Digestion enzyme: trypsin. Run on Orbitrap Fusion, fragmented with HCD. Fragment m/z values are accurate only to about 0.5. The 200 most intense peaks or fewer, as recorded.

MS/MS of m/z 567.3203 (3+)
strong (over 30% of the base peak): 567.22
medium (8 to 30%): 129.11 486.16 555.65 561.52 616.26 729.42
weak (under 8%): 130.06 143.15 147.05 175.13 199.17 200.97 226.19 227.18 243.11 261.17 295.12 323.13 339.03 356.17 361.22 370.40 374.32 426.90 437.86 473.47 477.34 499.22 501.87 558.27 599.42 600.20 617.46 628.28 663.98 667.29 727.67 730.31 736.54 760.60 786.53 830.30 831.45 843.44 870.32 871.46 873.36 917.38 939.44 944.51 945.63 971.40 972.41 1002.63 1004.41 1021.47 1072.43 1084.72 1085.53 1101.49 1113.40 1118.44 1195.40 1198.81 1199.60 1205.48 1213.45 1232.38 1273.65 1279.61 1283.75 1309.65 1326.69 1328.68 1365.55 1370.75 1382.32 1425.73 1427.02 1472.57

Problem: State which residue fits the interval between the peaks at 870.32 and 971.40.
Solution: Subtraction gives 101.08, which matches the residue mass of threonine (T) (101.05).

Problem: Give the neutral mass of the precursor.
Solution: 1698.939 Da, the result of (m/z minus 1.00728) times 3.

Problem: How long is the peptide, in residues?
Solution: Length: 14 residues.

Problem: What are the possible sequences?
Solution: KLRETQNTLNQLNK
Est. probability: 99%

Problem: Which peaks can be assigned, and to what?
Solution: y1 (147.05); y2 (261.17); y3 (374.32); y5 (616.26); y6 (729.42); y7 (830.30); y8 (944.51); y9 (1072.43); y13^2 (786.53); b5 (628.28); b7 (870.32); b8 (971.40); b8^2 (486.16); b9 (1084.72); b10 (1198.81); b11 (1326.69); b11^2 (663.98); y1-H2O (129.11); y2-H2O (243.11); b7-H2O^2 (426.90); b8-H2O^2 (477.34); b11-NH3 (1309.65); a4 (499.22); parent-H2O^3 (561.52); y6+i (730.31); y7+i (831.45); b7+i (871.46); y8+i (945.63); b8+i (972.41)

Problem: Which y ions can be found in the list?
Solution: y1, y2, y3, y5, y6, y7, y8, y9 and y13.

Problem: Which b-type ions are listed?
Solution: b5, b7, b8, b9, b10 and b11.